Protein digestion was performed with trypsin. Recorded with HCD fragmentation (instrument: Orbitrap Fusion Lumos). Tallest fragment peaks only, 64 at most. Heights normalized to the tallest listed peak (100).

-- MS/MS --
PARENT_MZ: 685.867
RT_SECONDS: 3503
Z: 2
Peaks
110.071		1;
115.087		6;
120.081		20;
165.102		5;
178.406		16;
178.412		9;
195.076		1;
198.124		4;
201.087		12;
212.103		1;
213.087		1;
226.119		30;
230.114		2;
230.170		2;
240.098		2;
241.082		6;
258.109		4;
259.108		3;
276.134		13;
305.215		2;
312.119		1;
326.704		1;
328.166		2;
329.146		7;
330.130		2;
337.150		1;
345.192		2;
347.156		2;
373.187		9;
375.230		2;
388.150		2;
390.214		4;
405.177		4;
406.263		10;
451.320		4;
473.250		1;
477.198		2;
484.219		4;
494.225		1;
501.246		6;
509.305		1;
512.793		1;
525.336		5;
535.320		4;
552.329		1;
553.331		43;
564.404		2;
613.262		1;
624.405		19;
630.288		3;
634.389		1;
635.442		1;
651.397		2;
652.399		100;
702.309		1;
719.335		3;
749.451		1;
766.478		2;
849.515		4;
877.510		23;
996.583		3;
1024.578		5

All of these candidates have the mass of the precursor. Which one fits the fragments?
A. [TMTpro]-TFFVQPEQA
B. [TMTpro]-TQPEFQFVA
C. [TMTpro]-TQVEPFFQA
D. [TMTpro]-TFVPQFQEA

Selected: D, [TMTpro]-TFVPQFQEA.

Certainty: 0.99
Matched peaks: 120.081: imm. F; 198.124: int PQ-CO; 201.087: y2-H2O; 226.119: int PQ; 230.114: int QE-CO; 240.098: int QE-H2O; 258.109: int QE; 276.134: int QF; 305.215: intact tag; 329.146: y3-H2O; 330.130: y3-NH3; 347.156: y3; 373.187: int PQF; 405.177: int FQE; 406.263: b1; 477.198: y4-NH3; 494.225: y4; 501.246: int PQFQ; 525.336: a2; 535.320: b2-H2O; 553.331: b2; 624.405: a3; 630.288: int PQFQE; 634.389: b3-H2O; 652.399: b3; 702.309: y6-NH3; 719.335: y6; 749.451: b4; 849.515: a5; 877.510: b5; 996.583: a6; 1024.578: b6